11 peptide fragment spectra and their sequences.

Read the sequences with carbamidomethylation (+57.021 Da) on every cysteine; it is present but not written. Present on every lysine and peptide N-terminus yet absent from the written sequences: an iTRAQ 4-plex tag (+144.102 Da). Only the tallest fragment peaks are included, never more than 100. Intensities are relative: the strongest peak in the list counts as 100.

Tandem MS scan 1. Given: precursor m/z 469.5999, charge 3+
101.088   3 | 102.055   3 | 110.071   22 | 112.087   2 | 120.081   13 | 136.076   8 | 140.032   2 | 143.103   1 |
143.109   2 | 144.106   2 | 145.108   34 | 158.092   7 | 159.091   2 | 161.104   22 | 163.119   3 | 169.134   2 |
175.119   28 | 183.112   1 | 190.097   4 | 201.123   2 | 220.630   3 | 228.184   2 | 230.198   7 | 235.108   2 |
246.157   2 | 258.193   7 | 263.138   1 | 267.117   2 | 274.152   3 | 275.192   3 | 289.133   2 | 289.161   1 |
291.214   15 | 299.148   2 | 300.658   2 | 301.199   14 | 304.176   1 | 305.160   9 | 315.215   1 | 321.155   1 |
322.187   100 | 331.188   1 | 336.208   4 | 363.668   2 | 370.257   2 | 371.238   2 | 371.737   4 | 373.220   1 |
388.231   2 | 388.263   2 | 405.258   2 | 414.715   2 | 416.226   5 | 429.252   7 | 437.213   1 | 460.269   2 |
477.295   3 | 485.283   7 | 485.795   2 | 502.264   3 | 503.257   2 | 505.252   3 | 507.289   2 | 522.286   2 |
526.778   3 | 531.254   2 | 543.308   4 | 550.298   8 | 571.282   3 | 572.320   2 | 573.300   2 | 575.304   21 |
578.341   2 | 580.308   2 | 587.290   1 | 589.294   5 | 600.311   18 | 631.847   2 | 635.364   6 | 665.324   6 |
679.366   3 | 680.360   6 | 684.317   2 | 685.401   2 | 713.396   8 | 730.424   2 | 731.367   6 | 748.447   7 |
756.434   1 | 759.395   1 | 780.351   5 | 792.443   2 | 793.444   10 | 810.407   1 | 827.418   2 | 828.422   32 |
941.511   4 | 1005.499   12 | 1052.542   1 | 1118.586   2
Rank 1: IPKDDLDFR - very strong, 99%
Mass error: -2.1 ppm
Residues whose order the peaks leave open: none
Assignments: 322.187 = y2 | 145.108 = whole tag | 828.422 = internal-PKDDLD | 175.119 = y1 | 575.304 = y8++ | 600.311 = internal-PKDD | 120.081 = imm F | 305.160 = y2-NH3 | 713.396 = internal-PKDDL | 550.298 = y4 | 429.252 = b5++ | 485.283 = internal-PKD | 158.092 = y1-NH3 | 230.198 = a1 | 258.193 = b1 | 665.324 = y5 | 780.351 = y6 | 371.737 = b4++ | 543.308 = b7++ | 526.778 = y7++ | 503.257 = internal-KDD | 112.087 = imm R-NH3 | 485.795 = b6++ | 437.213 = y3 | 1052.542 = y7 | 304.176 = y2-H2O

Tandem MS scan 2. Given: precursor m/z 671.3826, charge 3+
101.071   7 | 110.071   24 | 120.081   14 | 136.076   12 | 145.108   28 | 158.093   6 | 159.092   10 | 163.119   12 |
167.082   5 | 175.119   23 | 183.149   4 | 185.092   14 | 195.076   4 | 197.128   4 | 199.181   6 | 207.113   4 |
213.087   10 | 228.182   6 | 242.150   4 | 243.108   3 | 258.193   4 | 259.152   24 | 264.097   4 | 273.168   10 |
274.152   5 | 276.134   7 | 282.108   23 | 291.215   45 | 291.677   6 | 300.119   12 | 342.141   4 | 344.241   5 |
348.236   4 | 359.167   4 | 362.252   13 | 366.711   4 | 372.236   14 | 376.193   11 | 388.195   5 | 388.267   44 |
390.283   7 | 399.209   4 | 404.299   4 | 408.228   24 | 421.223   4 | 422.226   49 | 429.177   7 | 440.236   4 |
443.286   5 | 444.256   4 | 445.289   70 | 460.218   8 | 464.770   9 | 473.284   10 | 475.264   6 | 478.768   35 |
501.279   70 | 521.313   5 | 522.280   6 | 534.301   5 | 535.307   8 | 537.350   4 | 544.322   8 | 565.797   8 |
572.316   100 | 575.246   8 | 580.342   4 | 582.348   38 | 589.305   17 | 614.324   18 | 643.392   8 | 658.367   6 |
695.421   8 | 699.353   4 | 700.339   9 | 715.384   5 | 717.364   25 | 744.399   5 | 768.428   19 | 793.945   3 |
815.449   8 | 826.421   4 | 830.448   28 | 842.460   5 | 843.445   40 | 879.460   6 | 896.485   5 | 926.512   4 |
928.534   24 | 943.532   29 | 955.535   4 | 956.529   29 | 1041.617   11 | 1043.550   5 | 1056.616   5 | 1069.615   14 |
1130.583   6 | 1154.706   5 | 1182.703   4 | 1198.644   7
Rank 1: VREEGQLILLQNVSNR - very strong, 99%
Mass error: -1.8 ppm
Residues whose order the peaks leave open: V1-E4, S14-N15
Assignments: 422.226 = b6++ | 843.445 = b6 | 478.768 = b7++ | 943.532 = y8 | 956.529 = b7 | 145.108 = whole tag | 830.448 = y7 | 717.364 = y6 | 928.534 = a7 | 175.119 = y1 | 589.305 = y5 | 1069.615 = b8 | 1041.617 = a8 | 376.193 = y3 | 700.339 = y6-NH3 | 815.449 = a6 | 535.307 = b8++ | 101.071 = imm Q | 475.264 = y4 | 158.093 = y1-NH3 | 658.367 = b4 | 1154.706 = a9 | 1056.616 = y9 | 715.384 = b5 | 826.421 = b6-NH3 | 699.353 = y6-H2O | 359.167 = y3-NH3 | 926.512 = y8-NH3 | 1182.703 = b9

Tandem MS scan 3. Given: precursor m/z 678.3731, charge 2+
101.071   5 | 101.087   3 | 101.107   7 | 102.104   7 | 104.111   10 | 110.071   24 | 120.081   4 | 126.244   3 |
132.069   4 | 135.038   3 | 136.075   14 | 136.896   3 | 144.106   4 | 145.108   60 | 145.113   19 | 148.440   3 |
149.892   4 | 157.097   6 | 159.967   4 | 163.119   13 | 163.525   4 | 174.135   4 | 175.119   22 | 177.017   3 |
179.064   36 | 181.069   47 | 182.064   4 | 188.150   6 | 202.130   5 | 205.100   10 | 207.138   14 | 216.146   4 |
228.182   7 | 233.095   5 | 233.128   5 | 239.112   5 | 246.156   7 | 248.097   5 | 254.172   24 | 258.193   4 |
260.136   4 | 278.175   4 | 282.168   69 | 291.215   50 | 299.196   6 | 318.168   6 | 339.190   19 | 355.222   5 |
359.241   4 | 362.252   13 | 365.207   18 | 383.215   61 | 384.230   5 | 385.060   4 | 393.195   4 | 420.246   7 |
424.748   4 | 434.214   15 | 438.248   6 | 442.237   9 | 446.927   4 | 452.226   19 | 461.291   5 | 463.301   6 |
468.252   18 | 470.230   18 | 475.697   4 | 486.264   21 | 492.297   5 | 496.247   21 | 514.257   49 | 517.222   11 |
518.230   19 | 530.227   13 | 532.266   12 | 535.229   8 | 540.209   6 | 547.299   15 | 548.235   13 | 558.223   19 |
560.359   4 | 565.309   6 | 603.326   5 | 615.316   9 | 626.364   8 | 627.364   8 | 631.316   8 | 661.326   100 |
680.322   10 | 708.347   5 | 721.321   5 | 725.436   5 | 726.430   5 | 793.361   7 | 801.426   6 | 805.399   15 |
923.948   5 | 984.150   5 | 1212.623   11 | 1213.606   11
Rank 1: DGSNIVYTAK - strong, 90%
Mass error: -1.5 ppm
Residues whose order the peaks leave open: G2-N4
Assignments: 145.108 = whole tag | 291.215 = y1 | 518.230 = b4 | 136.075 = imm Y | 362.252 = y2 | 631.316 = b5 | 626.364 = y4 | 463.301 = y3 | 603.326 = a5 | 725.436 = y5 | 260.136 = b1

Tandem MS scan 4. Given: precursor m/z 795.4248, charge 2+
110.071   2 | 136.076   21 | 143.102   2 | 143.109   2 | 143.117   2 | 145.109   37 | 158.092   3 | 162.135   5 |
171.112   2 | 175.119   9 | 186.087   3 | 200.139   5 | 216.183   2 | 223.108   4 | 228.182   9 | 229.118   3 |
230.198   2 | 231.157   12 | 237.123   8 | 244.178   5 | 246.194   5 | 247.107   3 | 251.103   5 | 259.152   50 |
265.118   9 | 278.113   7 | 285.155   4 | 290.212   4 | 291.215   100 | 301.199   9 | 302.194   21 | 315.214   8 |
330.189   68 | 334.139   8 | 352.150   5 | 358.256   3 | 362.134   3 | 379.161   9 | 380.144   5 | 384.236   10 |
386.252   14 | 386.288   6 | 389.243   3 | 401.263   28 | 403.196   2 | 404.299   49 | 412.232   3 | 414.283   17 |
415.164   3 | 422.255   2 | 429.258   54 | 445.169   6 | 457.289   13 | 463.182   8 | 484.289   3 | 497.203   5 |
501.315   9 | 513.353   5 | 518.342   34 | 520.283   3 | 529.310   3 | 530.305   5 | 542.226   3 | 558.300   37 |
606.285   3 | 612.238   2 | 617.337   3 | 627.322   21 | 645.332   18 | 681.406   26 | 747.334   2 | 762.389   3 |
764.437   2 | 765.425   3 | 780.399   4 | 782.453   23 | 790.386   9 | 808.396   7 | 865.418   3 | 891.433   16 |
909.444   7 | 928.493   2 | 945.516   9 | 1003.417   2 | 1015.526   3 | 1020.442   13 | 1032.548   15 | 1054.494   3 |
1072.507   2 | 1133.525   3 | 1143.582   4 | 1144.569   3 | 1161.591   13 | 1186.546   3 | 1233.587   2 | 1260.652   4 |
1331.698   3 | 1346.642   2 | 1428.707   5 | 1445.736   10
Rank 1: NAVESYTYNIK - very strong, 99%
Mass error: +0.6 ppm
Residues whose order the peaks leave open: none
Assignments: 291.215 = y1 | 330.189 = b2 | 429.258 = b3 | 259.152 = b1 | 404.299 = y2 | 558.300 = b4 | 145.109 = whole tag | 518.342 = y3 | 401.263 = a3 | 681.406 = y4 | 782.453 = y5 | 136.076 = imm Y | 302.194 = a2 | 627.322 = b5-H2O | 645.332 = b5 | 891.433 = b7-H2O | 1032.548 = y7 | 1161.591 = y8 | 231.157 = a1 | 501.315 = y3-NH3 | 790.386 = b6-H2O | 379.161 = internal-TYN | 945.516 = y6 | 265.118 = internal-YT | 334.139 = internal-SYT-H2O | 237.123 = internal-YT-CO | 909.444 = b7 | 808.396 = b6 | 278.113 = internal-YN | 386.288 = y2-H2O | 380.144 = internal-ESY | 352.150 = internal-SYT | 530.305 = a4 | 251.103 = internal-SY | 1260.652 = y9 | 1143.582 = y8-H2O | 223.108 = internal-SY-CO | 780.399 = a6 | 1186.546 = b9 | 1144.569 = y8-NH3 | 362.134 = internal-ESY-H2O | 412.232 = b3-NH3 | 247.107 = internal-YT-H2O | 1015.526 = y7-NH3 | 1054.494 = b8-H2O | 1331.698 = y10 | 765.425 = y5-NH3 | 617.337 = a5 | 229.118 = internal-VE | 542.226 = internal-YTYN | 764.437 = y5-H2O | 1072.507 = b8 | 928.493 = y6-NH3 | 171.112 = internal-AV | 143.117 = internal-AV-CO

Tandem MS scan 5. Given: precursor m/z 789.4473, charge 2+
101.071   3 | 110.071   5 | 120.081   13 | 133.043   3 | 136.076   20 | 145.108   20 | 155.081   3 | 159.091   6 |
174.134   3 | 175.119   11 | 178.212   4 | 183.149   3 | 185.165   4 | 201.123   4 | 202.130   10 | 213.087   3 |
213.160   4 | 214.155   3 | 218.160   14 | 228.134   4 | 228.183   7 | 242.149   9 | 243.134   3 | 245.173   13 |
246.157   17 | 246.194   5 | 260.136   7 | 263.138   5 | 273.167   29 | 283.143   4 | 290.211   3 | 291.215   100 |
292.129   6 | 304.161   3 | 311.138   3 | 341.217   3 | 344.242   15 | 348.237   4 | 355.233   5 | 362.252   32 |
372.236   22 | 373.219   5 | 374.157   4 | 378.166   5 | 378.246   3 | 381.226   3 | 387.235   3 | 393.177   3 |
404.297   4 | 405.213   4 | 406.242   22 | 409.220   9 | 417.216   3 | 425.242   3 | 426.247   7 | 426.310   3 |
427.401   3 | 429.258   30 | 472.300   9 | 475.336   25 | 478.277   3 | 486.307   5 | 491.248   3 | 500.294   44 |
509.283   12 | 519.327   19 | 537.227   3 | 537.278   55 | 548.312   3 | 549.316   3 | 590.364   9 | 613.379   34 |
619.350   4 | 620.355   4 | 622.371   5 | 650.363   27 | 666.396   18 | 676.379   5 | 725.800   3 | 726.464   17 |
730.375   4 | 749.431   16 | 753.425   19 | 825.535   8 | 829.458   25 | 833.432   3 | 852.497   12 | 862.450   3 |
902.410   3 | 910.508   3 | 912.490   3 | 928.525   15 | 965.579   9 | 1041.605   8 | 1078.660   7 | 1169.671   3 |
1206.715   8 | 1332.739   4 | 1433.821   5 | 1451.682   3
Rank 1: TYQLVYFLDK - very strong, 99%
Mass error: +3.5 ppm
Residues whose order the peaks leave open: none
Assignments: 291.215 = y1 | 537.278 = b3 | 650.363 = b4 | 829.458 = y5 | 406.242 = y2 | 136.076 = imm Y | 145.108 = whole tag | 519.327 = y3 | 666.396 = y4 | 246.157 = b1 | 749.431 = b5 | 928.525 = y6 | 218.160 = a1 | 120.081 = imm F | 509.283 = a3 | 242.149 = internal-QL | 409.220 = b2 | 1041.605 = y7 | 292.129 = internal-YQ | 263.138 = internal-VY | 622.371 = a4 | 213.160 = internal-LV | 283.143 = internal-YF-CO | 1332.739 = y9 | 185.165 = internal-LV-CO | 405.213 = internal-YQL | 214.155 = internal-QL-CO | 311.138 = internal-YF | 912.490 = b6 | 101.071 = imm Q | 910.508 = y6-H2O | 1169.671 = y8 | 341.217 = internal-QLV | 381.226 = a2

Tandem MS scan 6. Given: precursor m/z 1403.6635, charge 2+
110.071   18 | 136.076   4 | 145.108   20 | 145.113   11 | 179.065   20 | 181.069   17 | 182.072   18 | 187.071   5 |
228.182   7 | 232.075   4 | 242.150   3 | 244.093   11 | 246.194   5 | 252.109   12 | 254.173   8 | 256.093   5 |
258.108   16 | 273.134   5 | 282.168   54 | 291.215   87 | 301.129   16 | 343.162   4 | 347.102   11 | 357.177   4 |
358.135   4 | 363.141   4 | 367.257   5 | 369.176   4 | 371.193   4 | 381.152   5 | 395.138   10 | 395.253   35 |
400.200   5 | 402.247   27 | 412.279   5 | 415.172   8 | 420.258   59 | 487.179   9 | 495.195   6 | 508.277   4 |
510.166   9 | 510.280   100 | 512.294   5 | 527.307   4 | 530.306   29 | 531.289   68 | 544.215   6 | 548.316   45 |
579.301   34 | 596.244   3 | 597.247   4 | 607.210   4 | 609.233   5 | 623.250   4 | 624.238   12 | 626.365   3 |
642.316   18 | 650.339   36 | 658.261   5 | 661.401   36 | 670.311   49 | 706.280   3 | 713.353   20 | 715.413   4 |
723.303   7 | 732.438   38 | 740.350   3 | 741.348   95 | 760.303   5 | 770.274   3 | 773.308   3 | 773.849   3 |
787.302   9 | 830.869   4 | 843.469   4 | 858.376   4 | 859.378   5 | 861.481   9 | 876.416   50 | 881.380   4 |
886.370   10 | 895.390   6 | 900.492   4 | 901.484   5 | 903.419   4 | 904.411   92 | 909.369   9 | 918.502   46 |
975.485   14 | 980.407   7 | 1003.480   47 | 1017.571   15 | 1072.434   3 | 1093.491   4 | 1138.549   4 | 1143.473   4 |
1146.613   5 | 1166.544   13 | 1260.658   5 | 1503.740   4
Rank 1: HIDCAYVYHNENEVGEAIQEK - very strong, 99%
Mass error: -5.2 ppm
Residues whose order the peaks leave open: N10-E11
Assignments: 510.280 = b3 | 741.348 = b5 | 904.411 = b6 | 291.215 = y1 | 531.289 = y3-NH3 | 420.258 = y2 | 282.168 = b1 | 876.416 = a6 | 670.311 = b4 | 1003.480 = b7 | 918.502 = y7 | 548.316 = y3 | 732.438 = y5 | 661.401 = y4 | 395.253 = b2 | 530.306 = y3-H2O | 402.247 = y2-H2O | 145.108 = whole tag | 713.353 = a5 | 642.316 = a4 | 110.071 = imm H | 258.108 = internal-QE | 301.129 = internal-YH | 1017.571 = y8 | 975.485 = a7 | 1166.544 = b8 | 252.109 = internal-HN | 244.093 = internal-NE | 347.102 = internal-DCA | 395.138 = internal-CAY | 861.481 = y6 | 487.179 = internal-NENE | 510.166 = internal-DCAY | 254.173 = a1 | 415.172 = internal-YHN | 495.195 = internal-HNEN | 895.390 = b13++ | 544.215 = internal-YHNE | 381.152 = internal-HNE | 1260.658 = y10 | 273.134 = internal-YH-CO | 1146.613 = y9 | 901.484 = y7-NH3 | 187.071 = internal-GE | 367.257 = a2 | 400.200 = internal-VYH | 1138.549 = a8 | 830.869 = b12++ | 357.177 = internal-VGEA | 715.413 = y5-NH3 | 136.076 = imm Y | 1503.740 = y12 | 843.469 = y6-H2O | 900.492 = y7-H2O | 363.141 = internal-HNE-H2O | 232.075 = internal-CA | 371.193 = internal-IQE | 358.135 = internal-NEN | 343.162 = internal-NEV | 773.849 = b11++ | 242.150 = internal-IQ

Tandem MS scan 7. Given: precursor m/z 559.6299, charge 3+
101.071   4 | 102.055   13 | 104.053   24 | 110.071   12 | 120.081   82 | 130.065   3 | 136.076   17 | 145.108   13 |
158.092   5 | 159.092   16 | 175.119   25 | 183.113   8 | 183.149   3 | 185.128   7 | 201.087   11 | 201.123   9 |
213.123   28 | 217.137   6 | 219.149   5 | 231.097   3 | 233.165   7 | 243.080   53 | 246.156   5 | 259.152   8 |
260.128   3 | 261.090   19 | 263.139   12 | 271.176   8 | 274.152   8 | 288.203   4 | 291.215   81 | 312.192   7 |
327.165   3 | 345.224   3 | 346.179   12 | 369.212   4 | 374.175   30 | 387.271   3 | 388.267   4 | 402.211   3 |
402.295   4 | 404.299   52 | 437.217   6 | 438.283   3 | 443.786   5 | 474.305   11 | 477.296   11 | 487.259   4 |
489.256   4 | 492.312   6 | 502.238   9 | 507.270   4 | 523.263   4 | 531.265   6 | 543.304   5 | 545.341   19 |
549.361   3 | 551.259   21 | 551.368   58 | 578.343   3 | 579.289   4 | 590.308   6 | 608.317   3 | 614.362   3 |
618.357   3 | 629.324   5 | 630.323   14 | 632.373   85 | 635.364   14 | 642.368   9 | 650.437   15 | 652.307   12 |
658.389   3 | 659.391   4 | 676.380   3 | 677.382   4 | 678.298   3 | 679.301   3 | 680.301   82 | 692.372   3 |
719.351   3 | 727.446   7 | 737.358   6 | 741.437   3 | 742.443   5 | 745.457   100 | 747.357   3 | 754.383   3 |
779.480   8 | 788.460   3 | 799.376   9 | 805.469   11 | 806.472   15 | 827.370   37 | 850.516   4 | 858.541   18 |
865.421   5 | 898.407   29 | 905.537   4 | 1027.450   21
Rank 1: EYNEFAEVFLK - very strong, 99%
Mass error: -1.3 ppm
Residues whose order the peaks leave open: none
Assignments: 120.081 = imm F | 680.301 = b4 | 291.215 = y1 | 551.368 = y3 | 404.299 = y2 | 827.370 = b5 | 898.407 = b6 | 1027.450 = b7 | 551.259 = b3 | 136.076 = imm Y | 650.437 = y4 | 145.108 = whole tag | 102.055 = imm E | 652.307 = a4 | 799.376 = a5 | 779.480 = y5 | 274.152 = b1 | 437.217 = b2 | 246.156 = a1 | 850.516 = y6 | 523.263 = a3 | 387.271 = y2-NH3

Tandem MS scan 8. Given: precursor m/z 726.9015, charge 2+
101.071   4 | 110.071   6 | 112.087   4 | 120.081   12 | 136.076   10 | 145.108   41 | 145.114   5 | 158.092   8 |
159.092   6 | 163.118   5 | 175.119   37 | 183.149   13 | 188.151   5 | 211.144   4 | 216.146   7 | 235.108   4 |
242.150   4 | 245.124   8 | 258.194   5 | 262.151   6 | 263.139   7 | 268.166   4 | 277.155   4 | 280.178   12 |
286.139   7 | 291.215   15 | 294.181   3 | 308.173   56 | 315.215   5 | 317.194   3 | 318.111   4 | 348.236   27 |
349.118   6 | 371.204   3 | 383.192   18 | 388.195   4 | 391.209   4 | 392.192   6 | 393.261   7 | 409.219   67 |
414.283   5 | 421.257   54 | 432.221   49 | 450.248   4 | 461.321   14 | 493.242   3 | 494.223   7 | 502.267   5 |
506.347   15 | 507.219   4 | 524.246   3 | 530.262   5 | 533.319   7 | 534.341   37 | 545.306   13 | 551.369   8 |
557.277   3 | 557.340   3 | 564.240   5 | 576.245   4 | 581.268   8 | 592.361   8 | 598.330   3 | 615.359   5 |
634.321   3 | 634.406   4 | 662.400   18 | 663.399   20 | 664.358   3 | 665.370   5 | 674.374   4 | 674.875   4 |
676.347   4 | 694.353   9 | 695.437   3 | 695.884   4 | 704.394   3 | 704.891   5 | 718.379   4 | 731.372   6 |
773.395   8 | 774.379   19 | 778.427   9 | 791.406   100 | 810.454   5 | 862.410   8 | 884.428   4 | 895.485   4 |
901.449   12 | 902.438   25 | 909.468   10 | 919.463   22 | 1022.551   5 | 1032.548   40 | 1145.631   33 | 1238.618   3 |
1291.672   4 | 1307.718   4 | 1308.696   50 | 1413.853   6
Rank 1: YLLQPLGDFSR - very strong, 99%
Mass error: -0.7 ppm
Residues whose order the peaks leave open: none
Assignments: 791.406 = y7 | 409.219 = y3 | 308.173 = b1 | 421.257 = b2 | 145.108 = whole tag | 1032.548 = y9 | 534.341 = b3 | 175.119 = y1 | 1145.631 = y10 | 902.438 = y8-NH3 | 919.463 = y8 | 774.379 = y7-NH3 | 383.192 = internal-PLGD | 662.400 = b4 | 506.347 = a3 | 183.149 = internal-PL-CO | 280.178 = a1 | 120.081 = imm F | 901.449 = y8-H2O | 136.076 = imm Y | 694.353 = y6 | 773.395 = y7-H2O | 581.268 = y5 | 245.124 = y2-NH3 | 158.092 = y1-NH3 | 393.261 = a2 | 286.139 = internal-LGD | 262.151 = y2 | 392.192 = y3-NH3 | 564.240 = y5-NH3 | 530.262 = internal-PLGDF | 391.209 = y3-H2O | 268.166 = internal-PLG | 211.144 = internal-PL | 242.150 = internal-LQ | 235.108 = internal-FS | 112.087 = imm R-NH3 | 634.406 = a4 | 507.219 = y4-NH3 | 101.071 = imm Q | 676.347 = y6-H2O | 524.246 = y4

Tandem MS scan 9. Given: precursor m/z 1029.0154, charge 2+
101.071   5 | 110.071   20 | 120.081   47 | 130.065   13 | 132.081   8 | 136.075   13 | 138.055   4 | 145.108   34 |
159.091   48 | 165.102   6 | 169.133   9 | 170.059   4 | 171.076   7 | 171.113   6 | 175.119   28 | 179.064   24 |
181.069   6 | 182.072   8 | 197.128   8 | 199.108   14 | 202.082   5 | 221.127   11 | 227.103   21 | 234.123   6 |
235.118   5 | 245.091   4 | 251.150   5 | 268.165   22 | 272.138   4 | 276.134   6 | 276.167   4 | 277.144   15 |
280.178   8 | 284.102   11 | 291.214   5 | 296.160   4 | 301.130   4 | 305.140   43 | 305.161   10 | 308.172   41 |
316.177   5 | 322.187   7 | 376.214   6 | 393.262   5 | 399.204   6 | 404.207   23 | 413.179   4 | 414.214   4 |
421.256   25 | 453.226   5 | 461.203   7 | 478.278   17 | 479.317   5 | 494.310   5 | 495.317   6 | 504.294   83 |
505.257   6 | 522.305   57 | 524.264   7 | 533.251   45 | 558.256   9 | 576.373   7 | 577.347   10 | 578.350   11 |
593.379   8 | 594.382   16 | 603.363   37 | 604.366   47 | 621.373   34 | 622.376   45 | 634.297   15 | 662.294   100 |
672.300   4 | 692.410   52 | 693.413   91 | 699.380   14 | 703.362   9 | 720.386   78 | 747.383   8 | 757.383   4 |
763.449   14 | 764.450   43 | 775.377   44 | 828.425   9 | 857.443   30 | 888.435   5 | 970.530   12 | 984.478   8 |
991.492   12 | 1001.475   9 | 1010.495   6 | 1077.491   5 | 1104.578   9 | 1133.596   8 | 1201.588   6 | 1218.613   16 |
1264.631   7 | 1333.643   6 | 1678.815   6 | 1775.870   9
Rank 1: HPPTFDNLYEYFITR - strong, 90%
Mass error: -0.7 ppm
Residues whose order the peaks leave open: P3-F5, Y11-I13
Assignments: 120.081 = imm F | 145.108 = whole tag | 175.119 = y1 | 110.071 = imm H | 1218.613 = y9 | 699.380 = y5 | 136.075 = imm Y | 991.492 = y7 | 1775.870 = y14 | 828.425 = y6 | 1104.578 = y8 | 1201.588 = y9-NH3 | 1678.815 = y13 | 1333.643 = y10 | 888.435 = y14++ | 276.167 = y2

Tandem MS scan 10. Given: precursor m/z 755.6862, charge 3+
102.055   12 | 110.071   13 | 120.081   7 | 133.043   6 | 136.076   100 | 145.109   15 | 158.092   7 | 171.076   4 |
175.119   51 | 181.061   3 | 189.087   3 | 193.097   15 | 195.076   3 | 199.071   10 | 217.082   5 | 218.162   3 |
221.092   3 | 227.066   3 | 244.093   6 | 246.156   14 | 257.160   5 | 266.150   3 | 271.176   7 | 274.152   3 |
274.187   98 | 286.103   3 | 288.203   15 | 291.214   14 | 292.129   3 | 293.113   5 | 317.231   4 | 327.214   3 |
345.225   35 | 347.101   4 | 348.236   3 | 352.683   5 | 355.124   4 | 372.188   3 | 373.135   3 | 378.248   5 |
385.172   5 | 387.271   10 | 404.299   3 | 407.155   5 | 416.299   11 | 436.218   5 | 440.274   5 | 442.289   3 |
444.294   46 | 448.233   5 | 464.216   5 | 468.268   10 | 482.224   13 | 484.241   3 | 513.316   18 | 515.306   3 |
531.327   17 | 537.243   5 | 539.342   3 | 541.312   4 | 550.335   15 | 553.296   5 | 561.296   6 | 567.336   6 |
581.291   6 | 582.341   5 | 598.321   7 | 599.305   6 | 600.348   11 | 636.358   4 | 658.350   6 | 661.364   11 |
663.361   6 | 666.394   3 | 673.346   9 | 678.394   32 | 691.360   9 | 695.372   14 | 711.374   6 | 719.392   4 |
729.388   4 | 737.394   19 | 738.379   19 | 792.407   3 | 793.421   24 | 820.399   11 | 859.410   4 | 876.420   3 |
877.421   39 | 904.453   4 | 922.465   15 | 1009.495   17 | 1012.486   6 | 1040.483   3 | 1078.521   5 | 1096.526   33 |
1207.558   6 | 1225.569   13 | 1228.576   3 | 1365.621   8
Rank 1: TVVSCEGYESSEDQYVLR - very strong, 99%
Mass error: -0.9 ppm
Residues whose order the peaks leave open: none
Assignments: 136.076 = imm Y | 175.119 = y1 | 444.294 = b3 | 877.421 = b7 | 345.225 = b2 | 1096.526 = y9 | 678.394 = y5 | 793.421 = y6 | 513.316 = b4-H2O | 531.327 = b4 | 1009.495 = y8 | 922.465 = y7 | 193.097 = internal-GY-CO | 145.109 = whole tag | 288.203 = y2 | 550.335 = y4 | 246.156 = b1 | 1225.569 = y10 | 102.055 = imm E | 820.399 = b6 | 416.299 = a3 | 661.364 = y5-NH3 | 199.071 = internal-ES-H2O | 387.271 = y3 | 673.346 = b5-H2O | 691.360 = b5 | 271.176 = y2-NH3 | 158.092 = y1-NH3 | 244.093 = internal-DQ | 1207.558 = y10-H2O | 663.361 = a5 | 133.043 = imm C(cam) | 1012.486 = a8 | 293.113 = internal-YE | 407.155 = internal-DQY | 217.082 = internal-ES | 1078.521 = y9-H2O | 317.231 = a2 | 347.101 = internal-CEG | 904.453 = y7-H2O | 859.410 = b7-H2O | 355.124 = internal-EDQ-H2O | 327.214 = b2-H2O | 1040.483 = b8 | 373.135 = internal-EDQ | 218.162 = a1 | 221.092 = internal-GY | 189.087 = internal-ES-CO | 792.407 = a6 | 292.129 = internal-QY

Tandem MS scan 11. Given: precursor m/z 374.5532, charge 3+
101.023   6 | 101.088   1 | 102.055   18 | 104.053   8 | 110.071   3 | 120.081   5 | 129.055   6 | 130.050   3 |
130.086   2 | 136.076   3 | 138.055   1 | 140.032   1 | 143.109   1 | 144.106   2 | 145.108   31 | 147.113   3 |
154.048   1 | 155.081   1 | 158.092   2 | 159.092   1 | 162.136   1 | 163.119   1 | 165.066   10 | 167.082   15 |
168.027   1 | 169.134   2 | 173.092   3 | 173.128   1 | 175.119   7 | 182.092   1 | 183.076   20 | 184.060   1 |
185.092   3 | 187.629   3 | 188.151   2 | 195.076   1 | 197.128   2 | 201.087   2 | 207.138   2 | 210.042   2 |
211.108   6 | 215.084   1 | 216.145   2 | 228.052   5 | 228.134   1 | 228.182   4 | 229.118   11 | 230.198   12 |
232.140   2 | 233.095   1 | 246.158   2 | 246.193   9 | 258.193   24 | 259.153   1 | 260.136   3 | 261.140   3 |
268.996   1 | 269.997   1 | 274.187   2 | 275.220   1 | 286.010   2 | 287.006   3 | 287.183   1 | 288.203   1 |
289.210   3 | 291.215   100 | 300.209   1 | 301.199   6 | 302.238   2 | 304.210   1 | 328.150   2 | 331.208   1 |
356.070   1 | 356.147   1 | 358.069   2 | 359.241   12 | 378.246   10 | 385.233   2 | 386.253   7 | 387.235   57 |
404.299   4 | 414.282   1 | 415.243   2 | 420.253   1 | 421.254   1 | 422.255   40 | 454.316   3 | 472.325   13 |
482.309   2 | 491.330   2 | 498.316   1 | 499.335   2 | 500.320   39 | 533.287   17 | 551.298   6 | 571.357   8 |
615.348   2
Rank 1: LELAEMK - very strong, 99%
Mass error: -2.5 ppm
Residues whose order the peaks leave open: none
Assignments: 291.215 = y1 | 387.235 = b2 | 422.255 = y2 | 500.320 = b3 | 145.108 = whole tag | 258.193 = b1 | 183.076 = internal-AE-H2O | 102.055 = imm E | 533.287 = y3-H2O | 472.325 = a3 | 230.198 = a1 | 359.241 = a2 | 571.357 = b4 | 104.053 = imm M | 551.298 = y3 | 173.092 = internal-AE-CO | 482.309 = b3-H2O | 201.087 = internal-AE | 274.187 = y1-NH3

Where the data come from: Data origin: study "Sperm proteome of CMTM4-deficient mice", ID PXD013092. Taxonomy: Mus musculus. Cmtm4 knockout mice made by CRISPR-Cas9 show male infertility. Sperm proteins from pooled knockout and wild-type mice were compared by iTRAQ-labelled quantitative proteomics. Recorded for this sample: material: sperm; itraq mix: Cmtm4 knockout and wild type. Proteolysis: trypsin. Instrument for these spectra: Q Exactive.